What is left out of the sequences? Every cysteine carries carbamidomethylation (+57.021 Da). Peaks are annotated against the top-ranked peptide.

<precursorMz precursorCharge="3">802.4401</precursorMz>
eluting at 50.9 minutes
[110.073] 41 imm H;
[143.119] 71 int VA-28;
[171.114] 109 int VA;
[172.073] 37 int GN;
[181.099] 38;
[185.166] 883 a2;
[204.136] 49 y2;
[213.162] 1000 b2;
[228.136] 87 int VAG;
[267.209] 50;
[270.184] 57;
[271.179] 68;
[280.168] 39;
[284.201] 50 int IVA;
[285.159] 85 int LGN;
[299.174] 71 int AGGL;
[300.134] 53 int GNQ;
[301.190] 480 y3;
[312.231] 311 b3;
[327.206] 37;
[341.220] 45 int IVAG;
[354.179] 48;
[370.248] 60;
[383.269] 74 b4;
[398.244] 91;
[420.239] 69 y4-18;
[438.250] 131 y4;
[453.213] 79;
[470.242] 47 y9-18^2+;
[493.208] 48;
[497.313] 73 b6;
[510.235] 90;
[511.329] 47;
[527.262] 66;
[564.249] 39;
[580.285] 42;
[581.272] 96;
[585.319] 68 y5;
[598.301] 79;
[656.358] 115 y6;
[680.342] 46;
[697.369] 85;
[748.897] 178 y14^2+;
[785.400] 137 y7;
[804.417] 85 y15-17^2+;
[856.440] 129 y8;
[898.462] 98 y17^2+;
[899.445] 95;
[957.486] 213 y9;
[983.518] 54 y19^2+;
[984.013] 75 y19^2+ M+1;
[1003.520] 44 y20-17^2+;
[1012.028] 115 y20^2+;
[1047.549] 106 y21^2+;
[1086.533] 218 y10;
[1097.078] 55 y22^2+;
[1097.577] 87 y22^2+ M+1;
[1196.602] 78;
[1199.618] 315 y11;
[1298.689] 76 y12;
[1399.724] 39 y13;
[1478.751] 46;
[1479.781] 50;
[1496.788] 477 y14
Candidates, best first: {"VIVAGGLGNQPTVLETAEAFHPGK": "near certain"}
Monoisotopic mass: 2404.2751 Da; Matched intensity: 81%; Backbone bonds with an ion: 19 of 23; Protein match: Kelch domain-containing protein 8A (KLHDC8A, Q8IYD2); Species: Homo sapiens; Stretches of unproven order: V1-I2, G8-Q10, G23-K24

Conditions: Sampled organism(s): Homo sapiens. Protease: trypsin. These are HCD spectra.